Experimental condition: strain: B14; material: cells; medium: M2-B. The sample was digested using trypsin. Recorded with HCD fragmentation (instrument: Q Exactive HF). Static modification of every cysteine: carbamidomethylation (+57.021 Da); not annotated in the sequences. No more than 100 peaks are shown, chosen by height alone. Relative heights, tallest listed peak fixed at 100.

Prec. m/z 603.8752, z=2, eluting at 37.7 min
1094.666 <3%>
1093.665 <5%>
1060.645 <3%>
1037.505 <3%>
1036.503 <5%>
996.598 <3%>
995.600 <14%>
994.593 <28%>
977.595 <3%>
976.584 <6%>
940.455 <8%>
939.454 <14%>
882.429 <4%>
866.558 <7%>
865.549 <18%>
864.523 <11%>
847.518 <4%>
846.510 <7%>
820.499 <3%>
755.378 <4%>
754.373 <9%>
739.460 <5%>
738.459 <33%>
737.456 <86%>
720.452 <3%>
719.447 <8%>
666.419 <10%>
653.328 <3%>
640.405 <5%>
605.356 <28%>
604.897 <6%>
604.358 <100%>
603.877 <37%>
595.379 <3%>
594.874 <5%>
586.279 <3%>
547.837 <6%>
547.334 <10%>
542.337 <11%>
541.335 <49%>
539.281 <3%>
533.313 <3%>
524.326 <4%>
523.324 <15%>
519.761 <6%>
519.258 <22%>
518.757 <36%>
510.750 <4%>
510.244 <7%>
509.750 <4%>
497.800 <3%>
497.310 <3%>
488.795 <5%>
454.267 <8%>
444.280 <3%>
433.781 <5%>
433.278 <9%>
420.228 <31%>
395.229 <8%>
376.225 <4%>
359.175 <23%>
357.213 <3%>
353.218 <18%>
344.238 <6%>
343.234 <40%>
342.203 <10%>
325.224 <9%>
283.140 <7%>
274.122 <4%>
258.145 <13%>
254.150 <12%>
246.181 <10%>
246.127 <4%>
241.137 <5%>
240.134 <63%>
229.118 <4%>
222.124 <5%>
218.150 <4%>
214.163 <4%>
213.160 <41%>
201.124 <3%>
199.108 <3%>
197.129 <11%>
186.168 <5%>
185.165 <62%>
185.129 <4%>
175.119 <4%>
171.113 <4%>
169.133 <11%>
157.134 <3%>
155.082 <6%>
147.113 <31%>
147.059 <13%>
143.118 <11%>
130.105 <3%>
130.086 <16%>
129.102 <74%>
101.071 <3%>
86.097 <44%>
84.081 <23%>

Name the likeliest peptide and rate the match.
IVEKPVPTPVK
Confidence in the match: 99%

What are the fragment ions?
84.08 (immonium K-17), 86.10 (immonium L/I), 129.10 (y1-18), 130.09 (y1-17), 130.11 (y1-18 13C), 147.11 (y1), 169.13 (internal PV-28), 185.17 (a2), 186.17 (a2 13C), 197.13 (internal PV), 199.11 (internal PT), 201.12 (internal VE-28), 213.16 (b2), 214.16 (b2 13C), 229.12 (internal VE), 240.13 (internal EK-18), 241.14 (internal EK-18 13C), 246.18 (y2), 258.15 (internal EK), 325.22 (y3-18), 342.20 (b3), 343.23 (y3), 344.24 (y3 13C), 357.21 (internal VEK), 395.23 (internal PVPT), 433.28 (y8^2+), 433.78 (y8^2+ 13C), 444.28 (y4), 454.27 (internal VEKP), 488.80 (y9-18^2+), 497.80 (y9^2+), 523.32 (y5-18), 524.33 (y5-18 13C), 541.34 (y5), 542.34 (y5 13C), 547.33 (y10^2+), 547.84 (y10^2+ 13C), 594.87 (p-18^2+), 595.38 (p-18^2+ 13C), 603.88 (p^2+), 640.41 (y6), 666.42 (b6), 719.45 (y7-18), 720.45 (y7-18 13C), 737.46 (y7), 738.46 (y7 13C), 739.46 (y7 13C2), 846.51 (b8-18), 847.52 (b8-18 13C), 864.52 (b8), 865.55 (y8), 866.56 (y8 13C), 976.58 (y9-18), 977.60 (y9-18 13C), 994.59 (y9), 995.60 (y9 13C), 996.60 (y9 13C2), 1060.65 (b10), 1093.67 (y10), 1094.67 (y10 13C)
Another precursor seems to contribute: GLPGQTNYSAAK, 2+, precursor 603.81. Ions: 171.11 (b2), 218.15 (y2), 539.28 (y5), 653.33 (y6), 754.37 (y7), 882.43 (y8), 939.45 (y9), 1036.50 (y10)